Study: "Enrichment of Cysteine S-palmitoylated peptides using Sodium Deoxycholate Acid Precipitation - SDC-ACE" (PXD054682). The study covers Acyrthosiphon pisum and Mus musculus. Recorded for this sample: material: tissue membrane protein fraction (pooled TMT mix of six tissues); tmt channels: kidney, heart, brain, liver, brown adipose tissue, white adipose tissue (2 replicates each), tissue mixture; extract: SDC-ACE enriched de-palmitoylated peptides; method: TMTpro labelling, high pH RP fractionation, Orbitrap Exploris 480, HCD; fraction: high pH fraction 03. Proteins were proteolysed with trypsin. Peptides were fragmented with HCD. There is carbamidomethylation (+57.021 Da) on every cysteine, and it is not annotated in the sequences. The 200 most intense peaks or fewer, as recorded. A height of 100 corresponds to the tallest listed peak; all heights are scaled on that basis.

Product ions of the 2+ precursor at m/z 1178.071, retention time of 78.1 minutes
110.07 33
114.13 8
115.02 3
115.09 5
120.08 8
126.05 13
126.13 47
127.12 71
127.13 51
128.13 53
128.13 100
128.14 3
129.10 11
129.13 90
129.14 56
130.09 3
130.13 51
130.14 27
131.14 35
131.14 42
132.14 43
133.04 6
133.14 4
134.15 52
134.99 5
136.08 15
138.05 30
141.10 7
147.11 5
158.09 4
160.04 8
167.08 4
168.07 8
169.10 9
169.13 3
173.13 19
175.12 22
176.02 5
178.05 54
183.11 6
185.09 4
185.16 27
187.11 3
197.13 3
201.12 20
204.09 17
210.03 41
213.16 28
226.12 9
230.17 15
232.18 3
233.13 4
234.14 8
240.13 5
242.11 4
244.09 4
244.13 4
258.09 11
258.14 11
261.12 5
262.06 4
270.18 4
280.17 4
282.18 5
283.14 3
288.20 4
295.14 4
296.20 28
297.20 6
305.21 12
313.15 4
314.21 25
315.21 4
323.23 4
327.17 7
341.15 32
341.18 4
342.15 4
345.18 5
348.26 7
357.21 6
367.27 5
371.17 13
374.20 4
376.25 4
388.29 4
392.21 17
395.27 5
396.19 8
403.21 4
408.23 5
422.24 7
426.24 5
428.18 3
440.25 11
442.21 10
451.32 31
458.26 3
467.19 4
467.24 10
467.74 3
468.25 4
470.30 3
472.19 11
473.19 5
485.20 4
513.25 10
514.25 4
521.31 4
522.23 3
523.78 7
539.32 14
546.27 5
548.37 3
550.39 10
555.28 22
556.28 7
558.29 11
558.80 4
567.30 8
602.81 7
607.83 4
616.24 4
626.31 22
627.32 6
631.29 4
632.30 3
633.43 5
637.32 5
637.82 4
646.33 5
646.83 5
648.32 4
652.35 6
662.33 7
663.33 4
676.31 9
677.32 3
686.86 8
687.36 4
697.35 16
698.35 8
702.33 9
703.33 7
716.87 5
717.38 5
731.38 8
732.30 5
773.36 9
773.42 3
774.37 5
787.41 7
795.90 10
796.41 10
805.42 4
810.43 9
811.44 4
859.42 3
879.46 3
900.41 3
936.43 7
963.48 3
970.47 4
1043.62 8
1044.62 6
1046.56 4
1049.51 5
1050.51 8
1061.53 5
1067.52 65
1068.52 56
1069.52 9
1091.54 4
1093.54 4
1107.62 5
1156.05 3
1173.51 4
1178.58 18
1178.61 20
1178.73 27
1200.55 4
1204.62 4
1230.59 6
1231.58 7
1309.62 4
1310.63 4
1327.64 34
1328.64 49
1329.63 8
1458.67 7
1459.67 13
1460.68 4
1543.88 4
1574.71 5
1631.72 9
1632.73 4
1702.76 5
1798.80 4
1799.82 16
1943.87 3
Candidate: IVTVGSPAGDMPYPCLAAYGTSK [very strong]
PTMs: only the fixed ones | Matched intensity: 31% | Bonds covered: 16 of 22 | Taxon: Mus musculus | Neutral mass: 2354.127 Da | Order taken from the database: I1-V2, V4-G5, P7-D10, G20-T21
Fragment assignments:
1067.52: y10+
1068.52: y10+ 13C
1328.64: y12+ 13C
1327.64: y12+
341.15: int(PAGD)
213.16: b2+
296.20: b3-H2O+
185.16: a2+
314.21: b3+
555.28: y5+
626.31: y6+
392.21: y4+
697.35: y7+
136.08: Imm-Y
539.32: b6-H2O+
371.17: int(PCL)
129.10: y1-H2O+
472.19: int(PAGDM)
258.14: int(TVG)
442.21: int(PCLA)
513.25: int(PCLAA)
1069.52: y10+ 13C2
676.31: int(PCLAAY)
226.12: int(PAG)
702.33: int(PYPCLA)
810.43: y8+
1329.63: y12+ 13C2
698.35: y7+ 13C
234.14: y2+
1231.58: y11+ 13C
1458.67: y13+
703.33: int(PYPCLA) 13C
556.28: y5+ 13C
357.21: int(VTVG)
297.20: b3-H2O+ 13C
1230.59: y11+
133.04: Imm-C(cam)
627.32: y6+ 13C
1049.51: y10-H2O+
345.18: int(TVGS)
240.13: int(TVG-H2O)
147.11: y1+
395.27: b4-H2O+
473.19: int(PAGDM) 13C
374.20: y4-H2O+
1309.62: y12-H2O+
242.11: int(GSP)
631.29: int(PYPCL)
342.15: int(PAGD) 13C
1798.80: y17+
244.13: int(VGS)
244.09: int(AGD)
970.47: y9+
1310.63: y12-H2O+ 13C
313.15: int(GSPA)
811.44: y8+ 13C
341.18: int(VGSP)
315.21: b3+ 13C
514.25: int(PCLAA) 13C
632.30: int(PYPCL) 13C
879.46: b10-H2O+
677.32: int(PCLAAY) 13C
130.09: y1-NH3+
470.30: b5+